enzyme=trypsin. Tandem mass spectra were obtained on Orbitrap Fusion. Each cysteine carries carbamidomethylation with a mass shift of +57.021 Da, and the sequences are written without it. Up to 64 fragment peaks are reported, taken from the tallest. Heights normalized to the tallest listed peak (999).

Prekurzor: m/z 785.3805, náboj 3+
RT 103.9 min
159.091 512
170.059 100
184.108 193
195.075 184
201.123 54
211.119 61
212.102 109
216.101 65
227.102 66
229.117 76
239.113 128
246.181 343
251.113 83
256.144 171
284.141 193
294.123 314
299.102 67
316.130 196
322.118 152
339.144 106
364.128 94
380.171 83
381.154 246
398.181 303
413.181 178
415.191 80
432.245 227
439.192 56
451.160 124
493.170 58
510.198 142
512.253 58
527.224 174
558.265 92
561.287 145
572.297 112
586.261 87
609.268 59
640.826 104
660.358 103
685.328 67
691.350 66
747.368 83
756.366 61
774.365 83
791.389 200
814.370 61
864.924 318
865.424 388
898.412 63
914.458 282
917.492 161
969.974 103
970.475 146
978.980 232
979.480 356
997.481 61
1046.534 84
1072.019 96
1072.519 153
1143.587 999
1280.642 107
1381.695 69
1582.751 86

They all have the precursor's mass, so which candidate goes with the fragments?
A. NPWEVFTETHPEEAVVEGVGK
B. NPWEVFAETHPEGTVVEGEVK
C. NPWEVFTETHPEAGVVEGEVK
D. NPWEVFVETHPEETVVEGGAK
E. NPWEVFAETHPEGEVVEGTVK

NPWEVFAETHPEGTVVEGEVK (B). The number of matched b and y ions is 8 for A, 20 for B, 12 for C, 8 for D and 17 for E.

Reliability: 0.99
Fragment assignments: 246.181 (y2), 432.245 (y4), 561.287 (y5), 660.358 (y6), 917.492 (y9), 1046.534 (y10), 1143.587 (y11), 572.297 (y11(2+)), 1280.642 (y12), 640.826 (y12(2+)), 1381.695 (y13), 691.350 (y13(2+)), 791.389 (y15(2+)), 864.924 (y16(2+)), 914.458 (y17(2+)), 978.980 (y18(2+)), 1072.019 (y19(2+)), 747.368 (y20(3+)), 212.102 (b2), 398.181 (b3), 527.224 (b4), 969.974 (y18-18(2+)), 195.075 (b2-17), 380.171 (b3-18), 381.154 (b3-17), 510.198 (b4-17), 609.268 (b5-17), 184.108 (a2), 201.123 (int. TV), 211.119 (int. TH-28), 227.102 (int. PE), 229.117 (int. EV), 239.113 (int. TH), 256.144 (int. PW-28), 284.141 (int. PW), 316.130 (int. WE), 413.181 (int. PWE), 439.192 (int. AETH), 512.253 (int. PWEV), 159.091 (W immonium), 865.424 (y16(2+) 13C), 970.475 (y18-18(2+) 13C), 979.480 (y18(2+) 13C), 1072.519 (y19(2+) 13C)